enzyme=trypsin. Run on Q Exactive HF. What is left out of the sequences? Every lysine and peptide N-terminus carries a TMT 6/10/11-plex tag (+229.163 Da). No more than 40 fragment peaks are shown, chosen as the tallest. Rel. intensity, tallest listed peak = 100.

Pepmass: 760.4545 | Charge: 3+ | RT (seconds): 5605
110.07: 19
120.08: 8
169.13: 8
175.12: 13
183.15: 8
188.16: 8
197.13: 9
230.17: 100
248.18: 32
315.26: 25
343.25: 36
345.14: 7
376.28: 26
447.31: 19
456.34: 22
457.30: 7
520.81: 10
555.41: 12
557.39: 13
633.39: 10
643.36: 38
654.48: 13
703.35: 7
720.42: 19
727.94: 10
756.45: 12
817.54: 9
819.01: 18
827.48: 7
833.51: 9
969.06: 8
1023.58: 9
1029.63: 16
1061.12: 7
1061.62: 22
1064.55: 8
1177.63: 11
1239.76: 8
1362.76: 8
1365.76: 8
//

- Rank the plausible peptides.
  INADIAGRPLPVISWAK
Confidence in the match: secure

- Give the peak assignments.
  {"intact tag": 230.17, "b4+": 643.36, "b1+": 343.25, "y1+": 376.28, "a1+": 315.26, "y2+": 447.31, "y4+": 720.42, "y13++": 819.01, "y7+": 1029.63, "b5+": 756.45, "y3+": 633.39, "b8++": 520.81, "b8-NH3+": 1023.58, "y5+": 833.51, "int PV": 197.13, "y9+": 1239.76, "int PV-CO": 169.13, "y16++": 969.06, "b6+": 827.48, "b2+": 457.30}

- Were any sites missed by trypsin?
  Zero missed sites.

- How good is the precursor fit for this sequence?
  Against the calculated m/z of 760.4595, the error is -6.6 ppm.

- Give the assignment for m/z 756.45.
  Ion: b5+. m/z: 756.45. Corresponds to the first 5 residues (INADI), charge 1+.

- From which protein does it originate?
  Titin (TTN, A0A5F5PKC5), residues 26699 to 26715.